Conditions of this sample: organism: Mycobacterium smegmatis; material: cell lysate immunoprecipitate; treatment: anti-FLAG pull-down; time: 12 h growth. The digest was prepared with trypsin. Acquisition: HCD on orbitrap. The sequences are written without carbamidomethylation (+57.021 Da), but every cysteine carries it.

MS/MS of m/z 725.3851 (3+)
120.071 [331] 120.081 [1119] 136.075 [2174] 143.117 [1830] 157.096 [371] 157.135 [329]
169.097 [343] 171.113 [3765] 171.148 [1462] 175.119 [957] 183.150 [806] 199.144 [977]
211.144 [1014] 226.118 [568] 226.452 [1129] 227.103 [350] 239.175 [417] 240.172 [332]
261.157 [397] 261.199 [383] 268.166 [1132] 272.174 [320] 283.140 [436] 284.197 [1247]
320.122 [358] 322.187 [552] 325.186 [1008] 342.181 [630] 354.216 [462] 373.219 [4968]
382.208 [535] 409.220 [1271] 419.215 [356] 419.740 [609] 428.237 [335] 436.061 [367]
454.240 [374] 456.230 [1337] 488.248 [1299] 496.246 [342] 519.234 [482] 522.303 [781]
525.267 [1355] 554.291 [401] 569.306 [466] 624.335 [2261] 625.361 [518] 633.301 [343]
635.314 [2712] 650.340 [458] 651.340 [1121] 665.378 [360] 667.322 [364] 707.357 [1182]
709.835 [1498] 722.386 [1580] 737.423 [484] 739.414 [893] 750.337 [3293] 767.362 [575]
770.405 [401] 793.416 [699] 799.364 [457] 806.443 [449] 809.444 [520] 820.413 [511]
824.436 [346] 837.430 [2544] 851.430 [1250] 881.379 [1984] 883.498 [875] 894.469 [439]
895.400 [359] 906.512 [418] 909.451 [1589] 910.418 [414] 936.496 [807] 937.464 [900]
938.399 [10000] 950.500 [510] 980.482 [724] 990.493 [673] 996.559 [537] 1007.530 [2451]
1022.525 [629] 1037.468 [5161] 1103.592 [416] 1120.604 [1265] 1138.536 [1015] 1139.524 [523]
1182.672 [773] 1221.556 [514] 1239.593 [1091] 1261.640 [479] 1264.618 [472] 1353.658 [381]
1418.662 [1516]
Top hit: VVPGAVAEVITGTEEAELSFR
Confidence: high
PTMs: none
Chemical formula: C96H156N24O33
Theoretical neutral mass: 2173.1267 Da
Precursor mass error: +3.1 ppm
Matched intensity: 14%
Neutral mass: 2173.133 Da
Ion assignments:
immonium F: 120.08
a2: 171.15
y1: 175.12
b2: 199.14
y2: 322.19
y3: 409.22
y4: 522.30
y5: 651.34
y6: 722.39
y7: 851.43
y8: 980.48
y10: 1138.54
y11-H2O: 1221.56
y11: 1239.59